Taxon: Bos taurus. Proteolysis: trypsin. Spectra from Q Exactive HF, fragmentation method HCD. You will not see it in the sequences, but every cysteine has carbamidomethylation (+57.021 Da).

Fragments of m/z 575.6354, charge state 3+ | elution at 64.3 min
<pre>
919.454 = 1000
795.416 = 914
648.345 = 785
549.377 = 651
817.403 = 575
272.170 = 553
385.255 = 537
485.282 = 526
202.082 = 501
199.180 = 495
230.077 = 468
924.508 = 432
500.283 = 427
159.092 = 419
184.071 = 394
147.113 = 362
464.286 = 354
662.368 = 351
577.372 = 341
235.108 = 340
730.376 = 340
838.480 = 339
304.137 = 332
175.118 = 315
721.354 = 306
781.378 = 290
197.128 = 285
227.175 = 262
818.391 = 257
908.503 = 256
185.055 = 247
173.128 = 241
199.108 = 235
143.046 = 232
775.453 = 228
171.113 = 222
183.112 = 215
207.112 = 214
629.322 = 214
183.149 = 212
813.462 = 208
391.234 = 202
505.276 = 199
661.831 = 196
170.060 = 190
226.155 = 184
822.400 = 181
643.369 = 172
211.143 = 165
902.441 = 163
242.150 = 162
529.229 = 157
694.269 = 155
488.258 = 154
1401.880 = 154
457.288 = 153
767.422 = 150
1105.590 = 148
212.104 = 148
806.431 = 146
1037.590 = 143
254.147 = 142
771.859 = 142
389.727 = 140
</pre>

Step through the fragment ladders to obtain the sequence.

The precursor, m/z 575.6354 with charge state 3+, has neutral mass 1723.884 Da.

The y series is read from the C-terminus and starts from water plus a proton (19.018):
y1 175.118: +156.100 = R
y2 272.170: +97.052 = P
y3 385.255: +113.085 = L/I
y4 500.283: +115.028 = D
y5 629.322: +129.039 = E
y6 730.376: +101.054 = T
y7 817.403: +87.027 = S
From the final y ion to the whole peptide (MH+): 907.49 = a stretch of undetermined residues

From the N-terminus, the b series, with one proton (1.007) as its origin:
b? 485.282: +484.275 = a stretch of undetermined residues
b? 648.345: +163.063 = Y
b? 795.416: +147.071 = F
b? 908.503: +113.087 = L/I

These steps get as far as <484.275>YFLSTEDLPR, leaving the gaps open. L = Leu or Ile.

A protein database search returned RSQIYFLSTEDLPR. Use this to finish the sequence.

- RSQI: calculated 484.276, observed 484.275
The whole peptide comes to 1723.889 Da, against 1723.884 measured.

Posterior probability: 0.99
Assigned peaks:
m/z 795.42: b6
m/z 648.35: b5
m/z 817.40: y7
m/z 272.17: y2
m/z 385.26: y3
m/z 485.28: b4
m/z 500.28: y4
m/z 730.38: y6
m/z 175.12: y1
m/z 908.50: b7
m/z 629.32: y5
m/z 661.83: b11-H2O²⁺
m/z 457.29: a4
m/z 767.42: a6